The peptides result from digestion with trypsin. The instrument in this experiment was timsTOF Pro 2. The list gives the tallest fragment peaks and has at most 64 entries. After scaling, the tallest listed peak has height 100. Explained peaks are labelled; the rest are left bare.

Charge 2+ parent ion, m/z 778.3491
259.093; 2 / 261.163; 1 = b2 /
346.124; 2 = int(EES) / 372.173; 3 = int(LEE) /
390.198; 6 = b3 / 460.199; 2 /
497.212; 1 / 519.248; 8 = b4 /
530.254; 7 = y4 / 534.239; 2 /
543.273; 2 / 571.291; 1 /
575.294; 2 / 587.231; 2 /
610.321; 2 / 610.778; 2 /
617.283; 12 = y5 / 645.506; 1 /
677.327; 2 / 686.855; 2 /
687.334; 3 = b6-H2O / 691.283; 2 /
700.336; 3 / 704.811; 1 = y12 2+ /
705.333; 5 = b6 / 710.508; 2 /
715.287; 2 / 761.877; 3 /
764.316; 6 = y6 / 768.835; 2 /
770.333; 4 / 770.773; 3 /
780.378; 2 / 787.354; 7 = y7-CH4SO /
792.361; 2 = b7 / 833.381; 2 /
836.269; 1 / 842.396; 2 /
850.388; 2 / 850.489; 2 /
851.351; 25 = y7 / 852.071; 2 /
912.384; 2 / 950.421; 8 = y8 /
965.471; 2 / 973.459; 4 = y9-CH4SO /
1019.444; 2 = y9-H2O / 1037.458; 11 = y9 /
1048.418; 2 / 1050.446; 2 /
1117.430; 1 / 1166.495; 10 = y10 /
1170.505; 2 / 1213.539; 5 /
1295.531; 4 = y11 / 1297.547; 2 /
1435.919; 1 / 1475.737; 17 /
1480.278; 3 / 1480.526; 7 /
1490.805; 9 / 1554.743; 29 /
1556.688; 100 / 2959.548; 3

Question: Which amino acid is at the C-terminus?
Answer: Arginine, symbol R.

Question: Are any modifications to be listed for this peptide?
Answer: Modified: yes (oxidation on M8).

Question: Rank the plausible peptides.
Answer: FLEESVSM[Oxidation]SPEER (prob. 99%)

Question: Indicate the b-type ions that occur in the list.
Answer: b2, b3, b4, b6 and b7.